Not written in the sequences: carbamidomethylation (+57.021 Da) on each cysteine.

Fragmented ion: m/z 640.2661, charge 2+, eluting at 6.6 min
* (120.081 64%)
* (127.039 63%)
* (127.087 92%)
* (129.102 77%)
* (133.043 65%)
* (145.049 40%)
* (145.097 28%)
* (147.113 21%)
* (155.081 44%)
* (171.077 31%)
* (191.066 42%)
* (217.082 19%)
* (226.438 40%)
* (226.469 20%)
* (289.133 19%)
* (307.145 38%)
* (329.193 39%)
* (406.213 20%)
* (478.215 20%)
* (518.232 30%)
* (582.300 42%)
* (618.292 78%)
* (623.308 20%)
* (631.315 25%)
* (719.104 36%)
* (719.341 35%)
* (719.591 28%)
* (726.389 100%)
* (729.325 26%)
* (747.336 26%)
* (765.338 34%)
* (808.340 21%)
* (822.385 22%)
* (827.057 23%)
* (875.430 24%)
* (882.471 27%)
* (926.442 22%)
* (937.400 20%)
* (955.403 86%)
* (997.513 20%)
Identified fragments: y1 +K = 147.113; y2 +C = 307.145; y3 +V = 406.213; y5 +PD = 618.292; y6 +E = 747.336; y7 +K = 875.430; y8^2 +C = 518.232; y1-H2O = 129.102; y2-H2O = 289.133; y6-H2O = 729.325; a2 = 217.082; imm. C(cam) = 133.043
Sequence: DECKEPDVCK (prob. 0.99)
Modifications: only the fixed ones; Error: -3.4 ppm; Backbone bonds with an ion: 7 of 9; Protein: Fibrillin-1 (FBN1, P35555); Location: 2129-2138; Taxon: Homo sapiens; Neutral mass: 1278.518 Da

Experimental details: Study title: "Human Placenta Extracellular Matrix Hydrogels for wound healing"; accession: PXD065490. Biological source: Homo sapiens. Sample conditions: material: decellularized placental extracellular matrix. Protease for the digest: trypsin. Instrument | Orbitrap Exploris 480.